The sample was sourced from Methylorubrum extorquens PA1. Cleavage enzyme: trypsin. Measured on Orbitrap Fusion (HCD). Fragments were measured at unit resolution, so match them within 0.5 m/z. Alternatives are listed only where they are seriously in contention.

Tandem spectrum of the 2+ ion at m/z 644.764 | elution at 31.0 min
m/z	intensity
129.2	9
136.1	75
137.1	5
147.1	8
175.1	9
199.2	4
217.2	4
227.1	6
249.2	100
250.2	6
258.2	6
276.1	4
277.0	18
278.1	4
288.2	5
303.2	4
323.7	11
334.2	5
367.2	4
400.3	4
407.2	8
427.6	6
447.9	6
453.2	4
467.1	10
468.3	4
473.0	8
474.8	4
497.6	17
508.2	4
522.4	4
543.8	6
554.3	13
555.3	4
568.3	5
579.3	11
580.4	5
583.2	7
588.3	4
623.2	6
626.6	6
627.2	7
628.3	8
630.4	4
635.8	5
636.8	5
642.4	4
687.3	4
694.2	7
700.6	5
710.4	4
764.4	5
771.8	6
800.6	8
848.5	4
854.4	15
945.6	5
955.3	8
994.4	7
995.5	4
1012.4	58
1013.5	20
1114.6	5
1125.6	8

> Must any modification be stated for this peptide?
Yes. Reportable: carbamidomethylation on C5.

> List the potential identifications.
YLGTC(+57.02)DGDMEK
Reliability: high
Other contenders: none in contention

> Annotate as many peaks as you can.
129.2	y1-H2O+
147.1	y1+
249.2	a2+
258.2	y2-H2O+
276.1	y2+
277.0	b2+
334.2	b3+
522.4	y4+
554.3	y10-H2O++
579.3	y5+
580.4	y5+ M+1
694.2	y6+
710.4	b6+
854.4	y7+
955.3	y8+
994.4	y9-H2O+
1012.4	y9+
1125.6	y10+

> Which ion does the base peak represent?
m/z 249.2 represents a2+, namely the first 2 residues (YL), charge 1+, minus CO.